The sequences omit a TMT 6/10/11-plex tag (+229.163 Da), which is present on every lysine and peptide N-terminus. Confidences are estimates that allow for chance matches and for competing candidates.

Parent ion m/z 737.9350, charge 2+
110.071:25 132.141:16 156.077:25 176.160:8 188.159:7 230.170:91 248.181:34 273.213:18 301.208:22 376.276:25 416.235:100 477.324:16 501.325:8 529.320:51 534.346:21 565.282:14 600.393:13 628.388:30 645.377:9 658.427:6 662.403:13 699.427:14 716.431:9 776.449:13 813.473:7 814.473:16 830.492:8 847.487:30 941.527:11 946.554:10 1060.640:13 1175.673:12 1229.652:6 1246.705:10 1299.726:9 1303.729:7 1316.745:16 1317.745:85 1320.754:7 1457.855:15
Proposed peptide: ADLVANQGTK - firm
Modifications: only the fixed ones | Calculated monoisotopic mass: 1473.8557 Da | Explained intensity: 59% | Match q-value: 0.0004 | Taxon: Canis lupus | Neutral mass: 1473.855 Da
Peak assignments: b2 416.235 | cleaved tag 230.170 | b3 529.320 | b4 628.388 | y6 847.487 | y1 376.276 | b1 301.208 | y3 534.346 | a1 273.213 | y2 477.324 | b5 699.427 | y4 662.403 | a4 600.393 | y5 776.449 | b7 941.527 | y7 946.554 | y4-NH3 645.377 | a3 501.325 | b6 813.473

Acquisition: Species sampled: Canis lupus familiaris. Conditions of this sample: strain: MDCK-II. Proteins were proteolysed with trypsin. The peptides were measured on Orbitrap Fusion Lumos.